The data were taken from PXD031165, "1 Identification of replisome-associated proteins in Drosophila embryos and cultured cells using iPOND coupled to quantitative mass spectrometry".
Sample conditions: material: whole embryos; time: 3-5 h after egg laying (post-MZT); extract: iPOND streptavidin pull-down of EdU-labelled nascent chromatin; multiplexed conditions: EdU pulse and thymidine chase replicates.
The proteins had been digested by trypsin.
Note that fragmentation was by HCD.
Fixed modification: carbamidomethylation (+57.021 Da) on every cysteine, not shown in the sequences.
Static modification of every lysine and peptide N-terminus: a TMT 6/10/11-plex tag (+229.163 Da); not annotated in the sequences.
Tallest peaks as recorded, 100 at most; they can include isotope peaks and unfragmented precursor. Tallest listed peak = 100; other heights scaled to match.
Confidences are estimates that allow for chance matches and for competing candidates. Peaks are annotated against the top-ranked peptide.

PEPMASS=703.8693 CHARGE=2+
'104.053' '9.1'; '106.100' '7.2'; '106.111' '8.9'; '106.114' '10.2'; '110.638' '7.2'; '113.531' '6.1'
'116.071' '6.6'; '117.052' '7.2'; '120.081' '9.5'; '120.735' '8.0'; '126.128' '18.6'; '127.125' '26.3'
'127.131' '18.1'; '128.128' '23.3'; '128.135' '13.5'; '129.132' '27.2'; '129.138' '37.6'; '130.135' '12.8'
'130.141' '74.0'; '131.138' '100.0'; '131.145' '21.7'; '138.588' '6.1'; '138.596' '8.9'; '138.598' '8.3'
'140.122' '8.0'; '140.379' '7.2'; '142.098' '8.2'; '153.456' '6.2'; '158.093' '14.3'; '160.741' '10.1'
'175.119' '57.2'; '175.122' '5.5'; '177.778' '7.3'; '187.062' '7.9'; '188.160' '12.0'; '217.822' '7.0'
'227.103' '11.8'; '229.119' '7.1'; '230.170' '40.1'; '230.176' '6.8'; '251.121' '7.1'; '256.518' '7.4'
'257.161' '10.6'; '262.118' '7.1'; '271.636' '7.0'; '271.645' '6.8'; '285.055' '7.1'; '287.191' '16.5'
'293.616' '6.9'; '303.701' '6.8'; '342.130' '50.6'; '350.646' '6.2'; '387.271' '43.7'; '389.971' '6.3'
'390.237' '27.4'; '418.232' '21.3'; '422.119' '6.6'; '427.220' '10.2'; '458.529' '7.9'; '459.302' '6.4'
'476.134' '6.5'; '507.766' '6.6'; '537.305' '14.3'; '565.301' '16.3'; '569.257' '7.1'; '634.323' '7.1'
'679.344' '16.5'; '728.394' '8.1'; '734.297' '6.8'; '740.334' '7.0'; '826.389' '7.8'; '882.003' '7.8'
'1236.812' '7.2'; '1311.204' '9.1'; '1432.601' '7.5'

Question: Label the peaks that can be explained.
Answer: 175.119 is y1 +R, 387.271 is y3 +LV, 728.394 is y6 +PED, 287.191 is b1 +G, 418.232 is b2 +M, 565.301 is b3 +F, 679.344 is b4 +N, 158.093 is y1-NH3, 257.161 is y2-NH3, 390.237 is a2, 537.305 is a3, 342.130 is PED internal, 104.053 is imm(M), 120.081 is imm(F), 230.170 is whole tag, 126.128 is reporter ion, 127.125 is reporter ion, 127.131 is reporter ion, 128.128 is reporter ion, 128.135 is reporter ion, 129.132 is reporter ion, 129.138 is reporter ion, 130.135 is reporter ion, 130.141 is reporter ion, 131.138 is reporter ion, 131.145 is reporter ion

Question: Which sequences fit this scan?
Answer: GMFNPEDLVR
Confidence: almost certain
Alternative assignments: none in contention

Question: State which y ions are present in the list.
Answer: y1, y3 and y6.

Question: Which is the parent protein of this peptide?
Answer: V-type proton ATPase subunit F 1 (Vha14-1, Q24583), residues 115 to 124.

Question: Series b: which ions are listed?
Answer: b1, b2, b3 and b4.